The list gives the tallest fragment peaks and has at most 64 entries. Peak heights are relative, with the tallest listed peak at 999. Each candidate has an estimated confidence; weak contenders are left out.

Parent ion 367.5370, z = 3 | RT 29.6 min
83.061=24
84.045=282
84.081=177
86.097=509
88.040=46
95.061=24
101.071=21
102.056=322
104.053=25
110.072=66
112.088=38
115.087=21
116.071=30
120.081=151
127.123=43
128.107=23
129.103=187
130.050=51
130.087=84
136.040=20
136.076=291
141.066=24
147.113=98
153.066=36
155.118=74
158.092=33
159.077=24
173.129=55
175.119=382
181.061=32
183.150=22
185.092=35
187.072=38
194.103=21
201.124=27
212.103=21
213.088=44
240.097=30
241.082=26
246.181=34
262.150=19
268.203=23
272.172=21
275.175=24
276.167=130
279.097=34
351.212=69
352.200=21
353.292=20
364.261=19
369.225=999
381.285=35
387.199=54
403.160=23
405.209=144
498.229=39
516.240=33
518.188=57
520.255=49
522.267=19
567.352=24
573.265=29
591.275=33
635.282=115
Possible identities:
1. [Delta:H(2)C(2)]-KLLEGEETR, 0.75
Peak labels:
86.097: immonium L/I
175.119: y1
102.056: immonium E
84.045: immonium E-18
84.081: immonium K-17
405.209: y3
276.167: y2
155.118: b1
387.199: y3-18
127.123: a1
112.088: immonium R-17
381.285: b3
591.275: y5
516.240: y4-18
158.092: y1-17
573.265: y5-18
275.175: b5-18^2
567.352: b5
268.203: b2
194.103: y3-18^2
353.292: a3
364.261: b3-17

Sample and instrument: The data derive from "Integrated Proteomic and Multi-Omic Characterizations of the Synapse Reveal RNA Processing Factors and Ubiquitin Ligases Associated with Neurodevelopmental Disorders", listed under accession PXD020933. The study's record names Homo sapiens and Mus musculus. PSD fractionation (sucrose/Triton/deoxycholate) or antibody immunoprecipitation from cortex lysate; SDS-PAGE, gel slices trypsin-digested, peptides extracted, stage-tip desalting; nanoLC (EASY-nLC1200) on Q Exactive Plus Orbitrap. Conditions of this sample: strain: hiPSC-derived induced neurons; material: induced neurons; time: 3 weeks; extract: postsynaptic density fraction. Protein cleavage by trypsin. Fragmentation mode: HCD.